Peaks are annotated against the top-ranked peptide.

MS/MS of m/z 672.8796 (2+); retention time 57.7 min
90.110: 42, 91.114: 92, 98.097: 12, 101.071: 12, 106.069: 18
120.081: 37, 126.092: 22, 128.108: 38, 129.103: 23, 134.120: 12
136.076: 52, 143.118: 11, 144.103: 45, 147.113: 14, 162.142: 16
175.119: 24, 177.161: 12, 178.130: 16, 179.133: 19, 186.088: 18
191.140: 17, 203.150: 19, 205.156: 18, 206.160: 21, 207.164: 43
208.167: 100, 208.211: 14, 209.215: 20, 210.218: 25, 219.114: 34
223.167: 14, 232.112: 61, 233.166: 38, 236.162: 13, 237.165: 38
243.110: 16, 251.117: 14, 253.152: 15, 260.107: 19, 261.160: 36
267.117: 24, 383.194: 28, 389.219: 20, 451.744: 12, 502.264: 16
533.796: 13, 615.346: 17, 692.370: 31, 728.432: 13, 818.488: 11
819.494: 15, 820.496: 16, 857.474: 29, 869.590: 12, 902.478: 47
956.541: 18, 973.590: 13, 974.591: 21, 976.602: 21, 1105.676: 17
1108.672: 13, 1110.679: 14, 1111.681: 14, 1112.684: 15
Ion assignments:
| m/z | ion |
|---|---|
| 101.071 | imm(Q) |
| 120.081 | imm(F) |
| 175.119 | y1 |
| 233.166 | a2 |
| 261.160 | b2 |
| 389.219 | b3 |
| 502.264 | y4 |
| 533.796 | y9-H2O^2 |
| 615.346 | y5 |
| 728.432 | y6 |
| 857.474 | y7 |
| 956.541 | y8 |
First choice: LFQVEIITPER (confident, 99%)
Modifications: none | Formula: C62H101N15O18 | Calculated monoisotopic mass: 1343.7449 Da | Error: -0.2 ppm | Matched intensity: 17% | Bond coverage: 7 of 10 | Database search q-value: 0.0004 | Measured neutral mass: 1343.745 Da | Stretches of unproven order: L1-F2, T8-E10

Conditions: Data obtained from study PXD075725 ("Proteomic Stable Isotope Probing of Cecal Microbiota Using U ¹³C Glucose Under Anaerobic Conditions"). Sample conditions: organism: mouse cecal microbiota; treatment: 100% U-13C glucose labelling; medium: deoxygenated M9 medium with 0.3 g/L sodium thioglycolate; setting: anaerobic incubation. The proteins were cleaved with trypsin. Acquisition details: instrument Orbitrap Fusion Lumos, fragmentation HCD.